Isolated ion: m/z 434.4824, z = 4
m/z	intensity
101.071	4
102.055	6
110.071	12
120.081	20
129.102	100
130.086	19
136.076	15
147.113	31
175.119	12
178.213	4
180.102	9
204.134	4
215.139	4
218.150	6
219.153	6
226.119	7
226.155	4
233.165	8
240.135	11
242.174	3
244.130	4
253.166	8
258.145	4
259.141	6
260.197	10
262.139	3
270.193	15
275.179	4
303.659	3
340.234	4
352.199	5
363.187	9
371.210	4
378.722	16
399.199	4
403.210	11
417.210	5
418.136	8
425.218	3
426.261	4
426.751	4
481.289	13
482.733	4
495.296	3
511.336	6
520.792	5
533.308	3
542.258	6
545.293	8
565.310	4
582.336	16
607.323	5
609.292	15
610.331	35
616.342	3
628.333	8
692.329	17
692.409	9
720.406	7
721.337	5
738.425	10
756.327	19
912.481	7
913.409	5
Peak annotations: nothing assigned
Best candidate: not identified
Measured neutral mass: 1733.900 Da

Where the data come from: Species sampled: Borreliella burgdorferi. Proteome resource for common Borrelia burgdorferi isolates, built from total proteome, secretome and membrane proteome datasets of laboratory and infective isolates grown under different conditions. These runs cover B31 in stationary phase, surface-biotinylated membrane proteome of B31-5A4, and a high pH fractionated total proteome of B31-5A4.